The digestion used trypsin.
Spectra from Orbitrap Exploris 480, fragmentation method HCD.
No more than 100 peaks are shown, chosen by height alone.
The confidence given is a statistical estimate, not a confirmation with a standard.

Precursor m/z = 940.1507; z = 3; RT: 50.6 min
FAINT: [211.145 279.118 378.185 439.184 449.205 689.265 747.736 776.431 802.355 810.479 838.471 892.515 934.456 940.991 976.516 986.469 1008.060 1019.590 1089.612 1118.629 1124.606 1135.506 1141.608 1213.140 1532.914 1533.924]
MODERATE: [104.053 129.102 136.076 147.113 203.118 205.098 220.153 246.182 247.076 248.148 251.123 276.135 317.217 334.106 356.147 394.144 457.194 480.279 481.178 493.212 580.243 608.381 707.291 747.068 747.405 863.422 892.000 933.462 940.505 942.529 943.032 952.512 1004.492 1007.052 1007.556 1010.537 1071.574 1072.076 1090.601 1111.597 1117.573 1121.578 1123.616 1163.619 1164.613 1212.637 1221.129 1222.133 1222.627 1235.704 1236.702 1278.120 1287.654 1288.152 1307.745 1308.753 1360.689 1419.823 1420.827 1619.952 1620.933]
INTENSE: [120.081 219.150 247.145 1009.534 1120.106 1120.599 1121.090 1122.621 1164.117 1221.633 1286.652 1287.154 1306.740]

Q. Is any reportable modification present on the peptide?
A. Negative.

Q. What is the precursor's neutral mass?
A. 2817.430 Da, from (m/z − 1.00728) × 3.

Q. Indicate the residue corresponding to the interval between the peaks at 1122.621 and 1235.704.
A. Between the peaks lies a gap of 113.083, matching leucine or isoleucine (L/I), for which the residue mass is 113.084.

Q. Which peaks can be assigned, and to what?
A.
mz,ion
147.113,y1
246.182,y2
317.217,y3
480.279,y4
608.381,y5
838.471,y7
952.512,y8
1009.534,y9
1122.621,y10
1235.704,y11
1306.740,y12
1419.823,y13
1532.914,y14
1619.952,y15
810.479,y15 2+
892.000,y16 2+
942.529,y17 2+
1007.052,y18 2+
1071.574,y19 2+
1120.106,y20 2+
1163.619,y21 2+
1221.129,y22 2+
1286.652,y23 2+
247.145,b2
378.185,b3
493.212,b4
580.243,b5
129.102,y1-H2O
1111.597,y20-NH3 2+
1278.120,b23-H2O 2+
219.150,a2
247.076,internal MD
251.123,internal FM-CO
279.118,internal FM
334.106,internal MDS
356.147,internal PEE
394.144,internal FMD
457.194,internal PEET
481.178,internal FMDS
707.291,internal PEETYS
104.053,imm. M
120.081,imm. F
136.076,imm. Y
220.153,a2 isotope
248.148,b2 isotope
943.032,y17 2+ isotope
1007.556,y18 2+ isotope
1008.060,y18 2+ 2nd isotope
1010.537,y9 isotope
1072.076,y19 2+ isotope
1120.599,y20 2+ isotope
1123.616,y10 isotope
1164.117,y21 2+ isotope
1164.613,y21 2+ 2nd isotope
1221.633,y22 2+ isotope
1222.133,y22 2+ 2nd isotope
1222.627,y22 2+ 3rd isotope
1236.702,y11 isotope
1287.154,y23 2+ isotope
1287.654,y23 2+ 2nd isotope
1288.152,y23 2+ 3rd isotope
1307.745,y12 isotope
1308.753,y12 2nd isotope
1420.827,y13 isotope
1533.924,y14 isotope

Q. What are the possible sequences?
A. {"VFMDSPEETYSLLALIGNTEKYAVK": 0.99}

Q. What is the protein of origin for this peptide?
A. Fructose-1,6-bisphosphate aldolase/phosphatase (fbp, Q6M0F4, Methanococcus maripaludis), residues 179 to 203.